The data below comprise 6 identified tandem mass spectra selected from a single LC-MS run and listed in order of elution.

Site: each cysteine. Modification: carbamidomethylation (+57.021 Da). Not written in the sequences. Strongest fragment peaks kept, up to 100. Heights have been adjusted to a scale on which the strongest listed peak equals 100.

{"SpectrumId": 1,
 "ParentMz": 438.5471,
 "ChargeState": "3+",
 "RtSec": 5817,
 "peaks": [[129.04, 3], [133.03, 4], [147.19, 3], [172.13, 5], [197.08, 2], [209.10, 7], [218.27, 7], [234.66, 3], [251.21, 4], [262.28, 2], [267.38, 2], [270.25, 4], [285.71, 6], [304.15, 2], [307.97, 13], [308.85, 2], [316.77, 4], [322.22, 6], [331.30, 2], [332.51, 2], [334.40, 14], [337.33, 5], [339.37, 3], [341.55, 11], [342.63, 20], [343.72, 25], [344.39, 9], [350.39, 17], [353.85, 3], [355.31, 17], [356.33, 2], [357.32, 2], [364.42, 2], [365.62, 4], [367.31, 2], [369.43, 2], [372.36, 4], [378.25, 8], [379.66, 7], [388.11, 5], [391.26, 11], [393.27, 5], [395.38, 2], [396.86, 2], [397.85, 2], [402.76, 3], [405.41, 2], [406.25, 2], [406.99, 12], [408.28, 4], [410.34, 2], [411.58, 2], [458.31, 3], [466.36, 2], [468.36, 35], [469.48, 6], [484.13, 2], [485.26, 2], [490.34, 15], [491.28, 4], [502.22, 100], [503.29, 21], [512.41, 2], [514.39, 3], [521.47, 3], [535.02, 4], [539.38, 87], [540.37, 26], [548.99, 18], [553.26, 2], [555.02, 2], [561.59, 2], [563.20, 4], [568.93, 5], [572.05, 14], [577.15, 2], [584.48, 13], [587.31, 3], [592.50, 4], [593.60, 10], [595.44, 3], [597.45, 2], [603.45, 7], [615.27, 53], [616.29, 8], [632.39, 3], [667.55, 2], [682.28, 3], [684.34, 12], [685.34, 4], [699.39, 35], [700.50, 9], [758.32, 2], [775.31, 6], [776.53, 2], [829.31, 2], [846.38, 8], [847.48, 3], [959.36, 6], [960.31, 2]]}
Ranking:
* QARKMCNYDK - 90%
Formula: C53H88N18O17S2; Matched intensity: 35%; Measured neutral mass: 1312.619 Da
Assigned peaks:
147.19  y1
262.28  y2
350.39  y5²⁺
406.99  y6-H2O²⁺
539.38  y4
540.37  y4 isotope
548.99  y8-H2O²⁺
584.48  b9²⁺ or y9-H2O²⁺
593.60  y9²⁺
615.27  b5
616.29  b5 isotope
699.39  y5
700.50  y5 isotope
775.31  b6

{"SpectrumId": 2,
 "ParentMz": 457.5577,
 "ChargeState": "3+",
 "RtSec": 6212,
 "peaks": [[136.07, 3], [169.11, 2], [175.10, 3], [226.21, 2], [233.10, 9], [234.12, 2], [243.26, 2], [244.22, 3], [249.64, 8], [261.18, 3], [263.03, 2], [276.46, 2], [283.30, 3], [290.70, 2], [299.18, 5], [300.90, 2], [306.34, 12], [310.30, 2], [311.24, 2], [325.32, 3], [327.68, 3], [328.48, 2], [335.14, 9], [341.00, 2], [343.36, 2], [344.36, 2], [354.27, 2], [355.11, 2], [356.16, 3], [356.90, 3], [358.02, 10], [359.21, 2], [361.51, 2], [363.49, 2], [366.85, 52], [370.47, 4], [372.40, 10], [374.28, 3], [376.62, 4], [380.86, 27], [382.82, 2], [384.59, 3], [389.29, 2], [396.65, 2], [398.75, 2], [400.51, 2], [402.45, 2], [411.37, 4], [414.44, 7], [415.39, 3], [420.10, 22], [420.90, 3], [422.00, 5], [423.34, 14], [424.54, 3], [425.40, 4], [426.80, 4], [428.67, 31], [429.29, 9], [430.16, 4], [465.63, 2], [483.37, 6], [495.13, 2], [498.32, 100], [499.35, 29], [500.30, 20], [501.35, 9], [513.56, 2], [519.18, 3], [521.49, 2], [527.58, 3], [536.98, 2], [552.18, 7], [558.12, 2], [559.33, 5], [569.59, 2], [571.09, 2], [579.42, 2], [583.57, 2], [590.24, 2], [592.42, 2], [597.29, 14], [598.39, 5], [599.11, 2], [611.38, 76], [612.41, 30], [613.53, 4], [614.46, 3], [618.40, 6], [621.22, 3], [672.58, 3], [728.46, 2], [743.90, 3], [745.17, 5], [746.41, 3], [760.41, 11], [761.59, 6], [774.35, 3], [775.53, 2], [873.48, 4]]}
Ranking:
* KNEQPYLYCR - 99%
Formula: C60H91N17O18S; Matched intensity: 53%; Measured neutral mass: 1369.651 Da
Assigned peaks:
136.07  imm(Y)
175.10  y1
243.26  b2
249.64  y3²⁺
306.34  y4²⁺
335.14  y2
354.27  b3-H2O
372.40  b3 or b6-NH3²⁺
380.86  b6²⁺
428.67  b7-H2O²⁺ or b7-NH3²⁺
498.32  y3
499.35  y3 isotope
597.29  b5
598.39  b5 isotope
611.38  y4
612.41  y4 isotope
760.41  b6
761.59  b6 isotope
774.35  y5
775.53  y5 isotope
873.48  b7

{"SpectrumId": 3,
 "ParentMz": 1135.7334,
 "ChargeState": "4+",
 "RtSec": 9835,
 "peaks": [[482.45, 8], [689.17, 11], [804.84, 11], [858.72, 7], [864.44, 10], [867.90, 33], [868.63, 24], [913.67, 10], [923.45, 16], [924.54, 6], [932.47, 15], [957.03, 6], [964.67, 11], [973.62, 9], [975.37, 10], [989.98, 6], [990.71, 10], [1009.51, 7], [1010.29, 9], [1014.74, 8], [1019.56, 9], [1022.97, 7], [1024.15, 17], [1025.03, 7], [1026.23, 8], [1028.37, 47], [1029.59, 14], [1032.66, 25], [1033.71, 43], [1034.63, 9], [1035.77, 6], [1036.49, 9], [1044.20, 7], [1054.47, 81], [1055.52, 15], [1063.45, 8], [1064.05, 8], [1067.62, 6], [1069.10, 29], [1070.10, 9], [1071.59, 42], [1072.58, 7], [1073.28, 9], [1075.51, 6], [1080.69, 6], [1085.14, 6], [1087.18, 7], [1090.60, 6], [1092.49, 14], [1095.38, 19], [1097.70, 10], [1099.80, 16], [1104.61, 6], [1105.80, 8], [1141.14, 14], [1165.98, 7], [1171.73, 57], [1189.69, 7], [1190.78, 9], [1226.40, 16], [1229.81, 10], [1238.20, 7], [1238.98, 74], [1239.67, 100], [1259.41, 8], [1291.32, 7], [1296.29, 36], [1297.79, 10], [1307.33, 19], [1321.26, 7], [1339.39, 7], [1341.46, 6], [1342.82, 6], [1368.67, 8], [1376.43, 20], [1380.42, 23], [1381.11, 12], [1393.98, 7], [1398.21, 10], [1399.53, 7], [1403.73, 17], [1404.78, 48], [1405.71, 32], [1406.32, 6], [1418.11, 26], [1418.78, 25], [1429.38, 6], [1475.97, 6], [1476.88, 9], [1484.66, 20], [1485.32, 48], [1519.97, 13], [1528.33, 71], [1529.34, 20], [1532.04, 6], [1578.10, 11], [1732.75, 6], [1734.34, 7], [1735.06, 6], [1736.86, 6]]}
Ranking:
* CQLGYKDYPTCVSCGCNPVGSASDEPCTGPCVCKENVEGK - 99%
Formula: C183H287N53O68S7; Matched intensity: 43%; Measured neutral mass: 4538.904 Da
Assigned peaks:
864.44  y24³⁺
867.90  y15²⁺
932.47  y16²⁺
975.37  b16²⁺
1010.29  b8-H2O
1028.37  b8
1033.71  y18²⁺
1069.10  y19²⁺
1141.14  y21²⁺
1171.73  y32³⁺
1190.78  y22²⁺
1226.40  b10
1238.98  y23²⁺
1296.29  y24²⁺
1376.43  y12
1380.42  y37³⁺
1403.73  b25²⁺
1404.78  y26²⁺
1418.11  y38³⁺
1484.66  y27²⁺
1485.32  b12
1528.33  y28²⁺
1532.04  b27²⁺
1578.10  y29²⁺
1732.75  b14

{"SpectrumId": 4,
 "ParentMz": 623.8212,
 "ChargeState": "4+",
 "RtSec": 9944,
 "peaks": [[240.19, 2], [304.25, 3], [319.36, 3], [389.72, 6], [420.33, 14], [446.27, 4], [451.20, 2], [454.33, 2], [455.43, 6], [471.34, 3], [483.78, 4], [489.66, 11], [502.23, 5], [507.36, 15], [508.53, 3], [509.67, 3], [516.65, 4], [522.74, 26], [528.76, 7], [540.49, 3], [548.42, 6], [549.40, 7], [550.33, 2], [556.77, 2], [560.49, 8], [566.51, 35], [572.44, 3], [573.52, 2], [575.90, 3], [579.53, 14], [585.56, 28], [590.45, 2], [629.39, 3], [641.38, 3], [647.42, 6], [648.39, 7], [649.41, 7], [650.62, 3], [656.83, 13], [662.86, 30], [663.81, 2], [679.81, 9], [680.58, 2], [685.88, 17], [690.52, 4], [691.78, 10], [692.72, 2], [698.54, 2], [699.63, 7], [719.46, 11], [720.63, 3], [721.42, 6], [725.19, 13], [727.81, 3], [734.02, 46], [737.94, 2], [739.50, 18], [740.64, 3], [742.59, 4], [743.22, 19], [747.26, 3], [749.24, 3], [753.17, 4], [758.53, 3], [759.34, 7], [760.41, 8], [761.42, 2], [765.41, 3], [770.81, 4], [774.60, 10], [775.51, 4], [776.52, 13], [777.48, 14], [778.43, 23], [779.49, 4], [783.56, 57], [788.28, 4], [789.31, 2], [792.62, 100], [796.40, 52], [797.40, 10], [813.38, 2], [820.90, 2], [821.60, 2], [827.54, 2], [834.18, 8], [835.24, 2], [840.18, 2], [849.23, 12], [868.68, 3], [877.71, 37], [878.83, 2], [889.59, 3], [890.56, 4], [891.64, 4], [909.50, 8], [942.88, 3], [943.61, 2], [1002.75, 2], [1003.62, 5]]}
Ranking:
* EKPSGNVHQTFTASVLGMTSTTAK - 99%
Formula: C106H174N30O37S; Matched intensity: 53%; Measured neutral mass: 2491.256 Da
Assigned peaks:
319.36  y3
420.33  y4
507.36  y5
508.53  y5 isotope
566.51  b16³⁺
662.86  b19³⁺
691.78  b20³⁺
734.02  b14-H2O²⁺
739.50  y7
740.64  y7 isotope
743.22  b14²⁺
778.43  y8-H2O
783.56  b15-H2O²⁺
792.62  b15²⁺
796.40  y8
797.40  y8 isotope
849.23  b16²⁺
877.71  b17²⁺
909.50  y9

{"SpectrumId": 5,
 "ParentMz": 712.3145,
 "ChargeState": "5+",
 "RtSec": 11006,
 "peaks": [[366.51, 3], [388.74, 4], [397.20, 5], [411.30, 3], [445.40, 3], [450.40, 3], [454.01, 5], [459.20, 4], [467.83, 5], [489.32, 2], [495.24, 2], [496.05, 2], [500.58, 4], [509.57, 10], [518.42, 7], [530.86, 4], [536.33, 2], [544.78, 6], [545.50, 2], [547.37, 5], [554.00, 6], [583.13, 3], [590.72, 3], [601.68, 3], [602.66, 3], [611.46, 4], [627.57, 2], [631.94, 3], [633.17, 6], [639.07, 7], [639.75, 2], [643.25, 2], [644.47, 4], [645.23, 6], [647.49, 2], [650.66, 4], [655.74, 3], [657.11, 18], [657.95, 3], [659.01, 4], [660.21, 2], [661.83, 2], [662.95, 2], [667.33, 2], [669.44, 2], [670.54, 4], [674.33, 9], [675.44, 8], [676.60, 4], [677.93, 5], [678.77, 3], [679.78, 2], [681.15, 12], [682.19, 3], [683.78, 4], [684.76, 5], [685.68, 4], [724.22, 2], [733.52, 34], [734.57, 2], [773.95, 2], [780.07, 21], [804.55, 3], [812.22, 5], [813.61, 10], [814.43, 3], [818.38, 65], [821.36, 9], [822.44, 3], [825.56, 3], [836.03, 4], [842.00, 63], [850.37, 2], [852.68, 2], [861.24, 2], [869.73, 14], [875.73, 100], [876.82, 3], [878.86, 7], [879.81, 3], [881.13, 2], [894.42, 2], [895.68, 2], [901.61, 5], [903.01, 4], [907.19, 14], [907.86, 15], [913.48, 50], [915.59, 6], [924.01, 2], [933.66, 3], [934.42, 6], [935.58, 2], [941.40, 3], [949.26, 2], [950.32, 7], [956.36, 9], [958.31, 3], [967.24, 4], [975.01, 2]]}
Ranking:
* CHDNFFLTADGTHCQQCPSCYALVKEEAAK - 99%
Formula: C150H225N43O50S4; Matched intensity: 51%; Measured neutral mass: 3556.536 Da
Assigned peaks:
547.37  y5
674.33  b5
733.52  y13²⁺
780.07  y20³⁺
813.61  y14²⁺
818.38  y21³⁺
821.36  b6
822.44  b6 isotope
842.00  y22³⁺
875.73  y23³⁺
913.48  y24³⁺
934.42  b7
935.58  b7 isotope

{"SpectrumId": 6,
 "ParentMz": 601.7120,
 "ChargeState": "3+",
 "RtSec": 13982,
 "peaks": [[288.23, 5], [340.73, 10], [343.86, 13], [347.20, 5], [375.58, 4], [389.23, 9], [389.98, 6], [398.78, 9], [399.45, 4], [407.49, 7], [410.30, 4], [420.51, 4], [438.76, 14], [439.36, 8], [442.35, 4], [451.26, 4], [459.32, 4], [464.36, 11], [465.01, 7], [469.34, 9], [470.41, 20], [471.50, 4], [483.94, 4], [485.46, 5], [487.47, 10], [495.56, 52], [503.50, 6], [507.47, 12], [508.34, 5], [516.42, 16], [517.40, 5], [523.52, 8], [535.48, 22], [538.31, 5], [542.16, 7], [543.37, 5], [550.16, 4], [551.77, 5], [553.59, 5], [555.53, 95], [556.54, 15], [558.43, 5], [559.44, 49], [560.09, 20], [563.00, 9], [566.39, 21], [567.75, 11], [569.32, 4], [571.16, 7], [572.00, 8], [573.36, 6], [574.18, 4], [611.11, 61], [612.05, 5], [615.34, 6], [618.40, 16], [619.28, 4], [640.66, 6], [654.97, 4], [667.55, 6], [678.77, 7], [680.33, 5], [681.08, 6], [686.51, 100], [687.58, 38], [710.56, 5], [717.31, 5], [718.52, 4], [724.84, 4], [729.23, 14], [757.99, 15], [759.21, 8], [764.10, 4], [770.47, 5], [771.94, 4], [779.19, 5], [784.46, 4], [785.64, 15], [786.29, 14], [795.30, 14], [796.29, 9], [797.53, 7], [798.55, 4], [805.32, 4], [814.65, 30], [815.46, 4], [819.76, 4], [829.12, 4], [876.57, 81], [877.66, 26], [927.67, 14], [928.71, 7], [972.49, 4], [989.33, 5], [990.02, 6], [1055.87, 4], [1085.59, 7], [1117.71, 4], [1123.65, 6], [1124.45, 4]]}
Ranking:
* RLSIIPPVIQPEIISK - 99%
Formula: C84H147N21O22; Matched intensity: 57%; Measured neutral mass: 1802.114 Da
Assigned peaks:
340.73  b6²⁺
343.86  y6²⁺
438.76  b8²⁺
464.36  y8²⁺
470.41  b4
471.50  b4 isotope
495.56  b9²⁺
555.53  a5
559.44  b10²⁺
566.39  b5-NH3
611.11  y11²⁺
667.55  y12²⁺
686.51  y6
687.58  y6 isotope
729.23  b13²⁺
785.64  b14²⁺
814.65  y7
815.46  y7 isotope
829.12  b15²⁺
876.57  b8
877.66  b8 isotope
927.67  y8
928.71  y8 isotope
1117.71  b10

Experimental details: The sample material stems from Homo sapiens. Sample details: material: testis decellularized extracellular matrix; clinical group: idiopathic non-obstructive azoospermia; extract: urea/thiourea/CHAPS/Zwittergent solubilized ECM proteins, tryptic FASP digest. Proteins were cut into peptides with trypsin. Instrument = LTQ Orbitrap. Low-resolution MS/MS; allow 0.5 m/z on fragment masses.